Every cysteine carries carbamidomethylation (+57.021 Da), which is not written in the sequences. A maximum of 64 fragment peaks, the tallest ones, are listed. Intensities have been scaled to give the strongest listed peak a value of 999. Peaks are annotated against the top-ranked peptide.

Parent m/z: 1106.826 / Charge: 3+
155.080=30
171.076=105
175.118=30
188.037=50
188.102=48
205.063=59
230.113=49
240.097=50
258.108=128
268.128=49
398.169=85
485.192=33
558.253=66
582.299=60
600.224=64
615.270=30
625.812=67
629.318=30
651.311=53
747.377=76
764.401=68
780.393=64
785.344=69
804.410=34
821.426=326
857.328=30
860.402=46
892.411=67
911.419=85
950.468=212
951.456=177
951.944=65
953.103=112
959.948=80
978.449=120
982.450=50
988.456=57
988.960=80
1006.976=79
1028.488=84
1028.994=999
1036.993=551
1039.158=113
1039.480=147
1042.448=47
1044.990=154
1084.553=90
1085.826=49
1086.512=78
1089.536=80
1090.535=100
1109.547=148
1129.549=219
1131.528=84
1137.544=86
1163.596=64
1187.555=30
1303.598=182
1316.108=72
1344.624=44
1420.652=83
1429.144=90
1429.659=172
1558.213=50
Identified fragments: no assignments
Candidates: no confident match
Precursor neutral mass: 3317.456 Da

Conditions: Sample: Homo sapiens. The proteins had been digested by trypsin. Recorded on LTQ Orbitrap Velos.